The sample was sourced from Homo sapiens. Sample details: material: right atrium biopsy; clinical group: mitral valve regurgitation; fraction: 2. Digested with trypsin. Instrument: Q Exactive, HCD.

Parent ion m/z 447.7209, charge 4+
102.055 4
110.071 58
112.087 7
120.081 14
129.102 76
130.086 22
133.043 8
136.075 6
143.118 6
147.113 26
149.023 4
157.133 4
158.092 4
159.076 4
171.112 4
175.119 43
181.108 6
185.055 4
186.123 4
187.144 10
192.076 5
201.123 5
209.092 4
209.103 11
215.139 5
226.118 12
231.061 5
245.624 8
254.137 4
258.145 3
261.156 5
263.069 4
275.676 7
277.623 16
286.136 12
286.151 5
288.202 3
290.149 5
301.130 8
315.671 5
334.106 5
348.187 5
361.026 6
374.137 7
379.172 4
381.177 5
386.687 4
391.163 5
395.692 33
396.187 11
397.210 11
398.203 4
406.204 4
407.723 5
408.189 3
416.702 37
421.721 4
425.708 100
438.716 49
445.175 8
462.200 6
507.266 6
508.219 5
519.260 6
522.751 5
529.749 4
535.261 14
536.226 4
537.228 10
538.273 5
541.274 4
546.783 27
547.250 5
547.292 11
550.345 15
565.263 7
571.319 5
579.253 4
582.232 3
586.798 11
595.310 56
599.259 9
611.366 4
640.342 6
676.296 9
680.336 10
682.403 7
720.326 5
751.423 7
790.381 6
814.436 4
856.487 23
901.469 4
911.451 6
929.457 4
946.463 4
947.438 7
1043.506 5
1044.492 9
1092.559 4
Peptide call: KM[Oxidation]DAHPPRLFAC[Carbamidomethyl]SNK, confident
Mods: oxidation on M2 and carbamidomethylation on C12; Elemental formula: C76H122N24O22S2; Calculated monoisotopic mass: 1786.8607 Da; Mass error: -3.5 ppm; Cleavages seen: 9 of 14; Measured neutral mass: 1786.854 Da
Assigned peaks: imm. H at 110.071, imm. R-NH3 at 112.087, imm. F at 120.081, y(1)-H2O at 129.102, y(1)-NH3 at 130.086, imm. C(cam) at 133.043, y(1) at 147.113, y(2) at 261.156, int M[Oxidation]DA at 334.106, y(3) at 348.187, b(3)-NH3 at 374.137, b(3) at 391.163, y(10) 3+ at 397.210, b(4)-CH4SO at 398.203, b(4)-NH3 at 445.175, b(4) at 462.200, y(4) at 508.219, b(5)-CH4SO at 535.261, y(9)-NH3 2+ at 538.273, y(9) 2+ at 546.783, y(5) at 579.253, b(5)-NH3 at 582.232, y(10)-NH3 2+ at 586.798, y(10) 2+ at 595.310, b(5) at 599.259, int PPRLF at 611.366, int PPRLFA at 682.403, y(9) at 1092.559